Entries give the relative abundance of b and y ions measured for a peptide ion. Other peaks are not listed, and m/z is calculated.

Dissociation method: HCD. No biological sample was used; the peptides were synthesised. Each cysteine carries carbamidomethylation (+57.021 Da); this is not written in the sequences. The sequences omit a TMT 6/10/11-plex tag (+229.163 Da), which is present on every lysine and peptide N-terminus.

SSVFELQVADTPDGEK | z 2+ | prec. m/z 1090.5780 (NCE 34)
317.202=9 = b1;
376.276=31 = y1;
404.234=22 = b2;
503.303=35 = b3;
505.318=4 = y2;
562.340=100 = y3;
650.371=25 = b4;
677.367=6 = y4;
774.419=56 = y5;
779.414=59 = b5;
875.467=54 = y6;
892.498=38 = b6;
990.494=20 = y7;
1020.556=47 = b7;
1061.531=35 = y8;
1119.625=30 = b8;
1160.600=17 = y9;
1190.662=13 = b9;
1288.658=12 = y10;
1305.689=33 = b10;
1401.742=9 = y11;
1406.736=8 = b11;
1530.785=5 = y12;
1618.816=7 = b13;
1677.853=5 = y13

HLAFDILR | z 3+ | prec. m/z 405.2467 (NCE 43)
175.119=31 = y1;
184.118=10 = b1²⁺;
240.660=2 = b2²⁺;
288.203=9 = y2;
367.229=100 = b1;
401.287=21 = y3;
480.313=15 = b2;
516.314=9 = y4;
551.350=5 = b3;
663.382=7 = y5;
734.420=3 = y6

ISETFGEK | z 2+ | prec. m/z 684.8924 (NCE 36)
343.254=69 = b1;
376.276=56 = y1;
430.286=26 = b2;
505.318=13 = y2;
559.329=47 = b3;
562.340=50 = y3;
660.377=37 = b4;
709.408=36 = y4;
807.445=21 = b5;
810.456=46 = y5;
864.466=17 = b6;
939.498=19 = y6;
993.509=30 = b7;
1026.531=100 = y7

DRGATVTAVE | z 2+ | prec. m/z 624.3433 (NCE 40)
148.060=26 = y1;
247.129=22 = y2;
345.197=5 = b1;
365.706=16 = b5²⁺;
415.240=20 = b6²⁺;
465.764=100 = b7²⁺;
501.283=80 = b8²⁺;
550.817=11 = b9²⁺;
558.320=2 = b3;
629.357=3 = b4;
730.405=8 = b5;
829.473=8 = b6;
903.489=5 = y9;
930.521=18 = b7;
1001.558=24 = b8;
1100.626=1 = b9

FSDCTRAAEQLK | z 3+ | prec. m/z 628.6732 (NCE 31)
309.213=2 = y3²⁺;
376.276=30 = y1;
377.239=10 = b1;
464.271=4 = b2;
489.360=20 = y2;
498.742=19 = b6²⁺;
522.822=3 = y7²⁺;
534.261=3 = b7²⁺;
569.779=4 = b8²⁺;
573.346=4 = y8²⁺;
579.298=56 = b3;
617.418=27 = y3;
634.301=30 = b9²⁺;
653.361=100 = y9²⁺;
698.330=10 = b10²⁺;
710.874=5 = y10²⁺;
739.328=8 = b4;
746.461=14 = y4;
754.390=30 = y11²⁺;
817.498=13 = y5;
840.376=6 = b5;
888.535=14 = y6

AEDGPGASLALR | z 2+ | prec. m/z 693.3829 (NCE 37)
175.119=53 = y1;
288.203=4 = y2;
301.207=20 = b1;
359.240=5 = y3;
430.250=19 = b2;
472.324=4 = y4;
545.277=85 = b3;
559.356=4 = y5;
602.298=17 = b4;
630.393=3 = y6;
687.415=2 = y7;
699.351=1 = b5;
756.373=11 = b6;
784.468=10 = y8;
827.410=11 = b7;
841.489=100 = y9;
914.442=18 = b8;
956.516=10 = y10;
1027.526=8 = b9;
1085.559=8 = y11;
1098.563=12 = b10;
1211.647=7 = b11

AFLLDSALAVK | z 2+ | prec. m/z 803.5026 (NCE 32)
301.207=46 = b1;
376.276=89 = y1;
448.276=50 = b2;
475.344=42 = y2;
546.381=49 = y3;
561.360=66 = b3;
659.465=30 = y4;
674.444=44 = b4;
730.502=20 = y5;
789.471=100 = b5;
817.534=89 = y6;
876.503=22 = b6;
932.561=54 = y7;
947.540=38 = b7;
1045.646=42 = y8;
1060.624=39 = b8;
1131.661=40 = b9;
1158.729=26 = y9;
1230.729=29 = b10;
1305.798=26 = y10

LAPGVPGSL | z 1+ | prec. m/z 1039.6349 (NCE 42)
132.102=2 = y1;
219.134=7 = y2;
276.155=3 = y3;
343.254=100 = b1;
373.208=18 = y4;
414.291=69 = b2;
511.344=6 = b3;
568.366=34 = b4;
667.434=2 = b5

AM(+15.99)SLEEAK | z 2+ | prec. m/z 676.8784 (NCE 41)
301.207=98 = b1;
376.276=85 = y1;
447.313=100 = y2;
448.243=18 = b2;
535.275=4 = b3;
576.355=69 = y3;
648.359=5 = b4;
705.398=52 = y4;
777.401=5 = b5;
818.482=66 = y5;
905.514=62 = y6;
977.481=4 = b7

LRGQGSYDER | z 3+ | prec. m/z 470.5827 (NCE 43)
175.119=60 = y1;
250.181=6 = b2²⁺;
278.692=2 = b3²⁺;
304.162=100 = y2;
342.721=2 = b4²⁺;
343.254=8 = b1;
371.232=3 = b5²⁺;
414.748=11 = b6²⁺;
419.188=11 = y3;
496.280=6 = b7²⁺;
534.247=1 = y9²⁺;
553.793=42 = b8²⁺;
556.377=14 = b3;
582.252=7 = y4;
618.315=3 = b9²⁺;
669.284=7 = y5;
726.305=8 = y6;
741.457=2 = b5;
828.489=3 = b6;
911.385=5 = y8

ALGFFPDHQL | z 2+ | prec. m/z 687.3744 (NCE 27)
260.160=12 = y2;
301.207=5 = b1;
397.219=18 = y3;
414.291=4 = b2;
471.313=2 = b3;
512.246=1 = y4;
557.798=44 = b8²⁺;
609.299=19 = y5;
618.381=12 = b4;
621.827=100 = b9²⁺;
756.367=2 = y6;
765.450=27 = b5;
977.529=16 = b7;
1114.588=9 = b8

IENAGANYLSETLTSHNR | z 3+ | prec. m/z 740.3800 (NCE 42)
175.119=26 = y1;
289.162=9 = y2;
343.254=24 = b1;
426.221=11 = y3;
472.297=30 = b2;
513.253=16 = y4;
586.340=58 = b3;
614.300=29 = y5;
657.377=27 = b4;
714.398=79 = b5;
727.385=16 = y6;
785.435=51 = b6;
828.432=21 = y7;
899.478=100 = b7;
957.475=11 = y8;
1044.507=45 = y9;
1062.542=11 = b8